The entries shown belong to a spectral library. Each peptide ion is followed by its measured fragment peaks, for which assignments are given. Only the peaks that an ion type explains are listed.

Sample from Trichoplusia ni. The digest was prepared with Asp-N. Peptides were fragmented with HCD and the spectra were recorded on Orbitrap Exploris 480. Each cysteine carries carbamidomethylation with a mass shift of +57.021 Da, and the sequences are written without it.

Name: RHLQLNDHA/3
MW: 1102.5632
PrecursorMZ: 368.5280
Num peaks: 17
147.587 330 b2++
227.114 350 y2+
242.150 75 int. LQ
253.094 72 int. DH
266.173 155 a2+
268.159 323 b4++
277.142 117 b2-NH3+
294.168 999 b2+
342.142 87 y3+
362.853 70 precursor-NH3+++
379.257 203 a3+
407.252 361 b3+
430.724 92 b7-NH3++
456.185 187 y4+
535.310 249 b4+
569.267 236 y5+
680.303 224 y6-NH3+
Estimated confidence: very high, 99%